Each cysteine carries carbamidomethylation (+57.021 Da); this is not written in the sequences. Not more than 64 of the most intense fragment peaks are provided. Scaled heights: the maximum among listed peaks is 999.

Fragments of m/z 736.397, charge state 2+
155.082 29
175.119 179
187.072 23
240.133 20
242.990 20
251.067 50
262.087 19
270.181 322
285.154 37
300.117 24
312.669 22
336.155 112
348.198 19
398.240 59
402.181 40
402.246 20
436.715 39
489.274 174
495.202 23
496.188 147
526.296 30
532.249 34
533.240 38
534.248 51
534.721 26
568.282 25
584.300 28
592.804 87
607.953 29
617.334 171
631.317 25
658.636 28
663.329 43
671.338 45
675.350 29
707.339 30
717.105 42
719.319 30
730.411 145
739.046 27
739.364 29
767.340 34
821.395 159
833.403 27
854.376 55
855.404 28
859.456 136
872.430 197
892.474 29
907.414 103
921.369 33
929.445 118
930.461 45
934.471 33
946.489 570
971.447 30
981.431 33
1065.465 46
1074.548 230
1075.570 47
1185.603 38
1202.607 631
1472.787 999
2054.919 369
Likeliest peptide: LK(fo)QQSELQSQVR
Probability: 0.90
Close rivals: none
Modified residues: formylation on K2
Monoisotopic mass: 1470.7791 Da
Bond coverage: 9 of 11
Organism: Homo sapiens
Measured neutral mass: 1470.779 Da
Residues the ladder does not order: L1-K2, Q10-V11
Labelled peaks:
175.119  y1
270.181  b2
285.154  internal K(fo)Q
398.240  b3
402.246  y3
489.274  y4
526.296  b4
592.804  y10-H2O^2+
617.334  y5
671.338  y11-NH3^2+
730.411  y6
859.456  y7
946.489  y8
1074.548  y9
1185.603  y10-NH3
1202.607  y10

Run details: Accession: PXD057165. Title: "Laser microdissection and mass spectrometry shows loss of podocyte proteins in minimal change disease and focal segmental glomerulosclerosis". Sample species: Homo sapiens. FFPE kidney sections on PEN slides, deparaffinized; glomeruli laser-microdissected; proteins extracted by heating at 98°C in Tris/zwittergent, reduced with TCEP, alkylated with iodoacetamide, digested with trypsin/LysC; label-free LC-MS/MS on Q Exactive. Recorded for this sample: material: kidney glomeruli (laser-microdissected, FFPE biopsy); clinical group: primary focal segmental glomerulosclerosis. The proteins were cleaved with trypsin. Recorded on Q Exactive.